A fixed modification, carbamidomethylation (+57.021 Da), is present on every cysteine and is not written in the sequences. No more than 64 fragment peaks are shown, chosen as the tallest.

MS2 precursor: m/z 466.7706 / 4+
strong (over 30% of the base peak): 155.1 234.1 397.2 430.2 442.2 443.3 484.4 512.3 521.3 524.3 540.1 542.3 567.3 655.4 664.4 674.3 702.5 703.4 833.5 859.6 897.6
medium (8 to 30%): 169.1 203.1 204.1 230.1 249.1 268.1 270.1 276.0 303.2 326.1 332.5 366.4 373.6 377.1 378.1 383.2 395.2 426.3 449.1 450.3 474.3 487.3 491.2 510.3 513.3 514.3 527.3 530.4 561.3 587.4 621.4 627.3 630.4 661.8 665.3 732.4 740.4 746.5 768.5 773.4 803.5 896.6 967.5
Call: FQEHIIQAPK(+8.01)PVEAIK(+8.01)
Probability: 99%
Next best: none
Modified residues: a heavy SILAC label on K10 and a heavy SILAC label on K16; Share of listed intensity explained: 28%; Cleavages seen: 9 of 15; From protein: Cysteine and histidine-rich domain-containing protein 1 (CHORDC1, Q9UHD1); Location: 92-107; Neutral mass: 1863.053 Da
Peak labels:
y(1)+	155.1
y(2)+	268.1
a(3)+	377.1
y(4)-H2O+	450.3
b(8)++	484.4
b(4)+	542.3
y(5)+	567.3
a(5)+	627.3
b(5)+	655.4
y(6)+	664.4
y(6)+ M+1	665.3
b(6)+	768.5
b(7)+	896.6
y(8)+	897.6
b(8)+	967.5

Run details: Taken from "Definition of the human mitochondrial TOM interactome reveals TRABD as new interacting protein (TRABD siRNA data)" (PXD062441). The sample under study is from Homo sapiens. Digestion of the proteins employed trypsin. Precursors were fragmented using HCD; instrument: Orbitrap Ascend. Fragment tolerance: 0.5 m/z.